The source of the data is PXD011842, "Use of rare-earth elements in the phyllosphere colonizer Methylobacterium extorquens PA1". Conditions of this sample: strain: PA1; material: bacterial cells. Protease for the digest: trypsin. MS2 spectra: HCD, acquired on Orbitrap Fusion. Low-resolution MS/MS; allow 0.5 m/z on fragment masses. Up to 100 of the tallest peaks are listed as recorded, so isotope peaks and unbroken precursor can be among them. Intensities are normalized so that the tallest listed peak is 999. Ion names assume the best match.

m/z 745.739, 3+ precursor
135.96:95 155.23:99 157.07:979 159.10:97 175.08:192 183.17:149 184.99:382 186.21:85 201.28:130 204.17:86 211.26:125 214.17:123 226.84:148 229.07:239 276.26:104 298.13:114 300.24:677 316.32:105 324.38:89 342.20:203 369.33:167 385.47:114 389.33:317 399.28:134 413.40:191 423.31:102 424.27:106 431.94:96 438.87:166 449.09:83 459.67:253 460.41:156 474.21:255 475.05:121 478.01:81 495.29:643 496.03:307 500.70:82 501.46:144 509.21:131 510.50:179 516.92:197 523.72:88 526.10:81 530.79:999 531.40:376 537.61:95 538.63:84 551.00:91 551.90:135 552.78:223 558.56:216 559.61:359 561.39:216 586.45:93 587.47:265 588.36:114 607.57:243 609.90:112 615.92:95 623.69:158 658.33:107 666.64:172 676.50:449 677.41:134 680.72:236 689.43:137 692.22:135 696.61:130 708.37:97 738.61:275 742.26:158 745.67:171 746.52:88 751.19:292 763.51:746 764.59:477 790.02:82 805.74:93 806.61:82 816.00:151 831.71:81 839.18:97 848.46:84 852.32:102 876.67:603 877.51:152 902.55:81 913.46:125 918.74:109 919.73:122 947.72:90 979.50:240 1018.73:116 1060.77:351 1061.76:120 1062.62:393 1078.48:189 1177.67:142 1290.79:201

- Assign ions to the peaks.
  y1+ (175.08); y2+ (276.26); y3+ (389.33); y8++ (438.87); y4+ (460.41); b10++ (495.29); b11++ (530.79); y5+ (561.39); b12++ (587.47); b13++ (615.92); y6+ (676.50); y6+ isotope (677.41); b14++ (680.72); y7+ (763.51); y7+ isotope (764.59); y8+ (876.67); y8+ isotope (877.51); b11+ (1060.77); y10+ (1062.62)

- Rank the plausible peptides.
  LGPDHTLALAALGEISDTALTR (0.99)

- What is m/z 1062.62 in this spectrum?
  What appears at m/z 1062.62 is y10+, namely the last 10 residues (GEISDTALTR), charge 1+.

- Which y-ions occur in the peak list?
  y1, y2, y3, y4, y5, y6, y7, y8 and y10.

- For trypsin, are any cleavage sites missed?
  The peptide contains none.

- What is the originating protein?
  7-cyano-7-deazaguanine synthase (queC, A9W222), residues 74 to 95.